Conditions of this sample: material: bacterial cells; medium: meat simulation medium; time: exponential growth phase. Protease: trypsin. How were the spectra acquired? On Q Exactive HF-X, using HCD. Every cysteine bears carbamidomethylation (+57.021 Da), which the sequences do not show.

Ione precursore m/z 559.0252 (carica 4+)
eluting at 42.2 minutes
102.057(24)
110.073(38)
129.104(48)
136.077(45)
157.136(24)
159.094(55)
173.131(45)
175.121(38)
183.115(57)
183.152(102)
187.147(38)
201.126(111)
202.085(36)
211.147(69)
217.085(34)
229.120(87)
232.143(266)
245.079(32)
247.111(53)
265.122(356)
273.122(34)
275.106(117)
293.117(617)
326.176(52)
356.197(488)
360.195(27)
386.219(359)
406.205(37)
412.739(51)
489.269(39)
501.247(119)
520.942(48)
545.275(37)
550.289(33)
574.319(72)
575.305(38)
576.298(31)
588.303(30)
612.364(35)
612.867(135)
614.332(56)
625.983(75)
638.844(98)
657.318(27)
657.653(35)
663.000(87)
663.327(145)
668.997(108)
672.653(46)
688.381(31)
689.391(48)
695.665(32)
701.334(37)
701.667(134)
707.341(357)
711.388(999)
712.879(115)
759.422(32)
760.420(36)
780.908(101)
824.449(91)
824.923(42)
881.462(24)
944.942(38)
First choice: IDENNSHFEGIYIRPTN(+0.98)GR [0.90]
Monoisotopic mass: 2232.0560 Da; Bonds covered: 10 of 18; Protein: 3-keto-disaccharide hydrolase domain-containing protein (RAK27_09725, A0AAW9JTQ1); Protein positions: 84-102; Species: Carnobacterium maltaromaticum; Measured neutral mass: 2232.072 Da; Order not shown by the fragments: N4-S6, H7-F8, G10-I11, Y12-R14, P15-N17
Marked peaks:
m/z 102.057: immonium E
m/z 110.073: immonium H
m/z 136.077: immonium Y
m/z 175.121: y1
m/z 201.126: a2
m/z 229.120: b2
m/z 232.143: y2
m/z 489.269: y8²⁺
m/z 520.942: y13³⁺
m/z 545.275: y5
m/z 574.319: y10²⁺
m/z 625.983: y16³⁺
m/z 638.844: y11²⁺
m/z 668.997: y17³⁺
m/z 707.341: y18³⁺
m/z 780.908: y13²⁺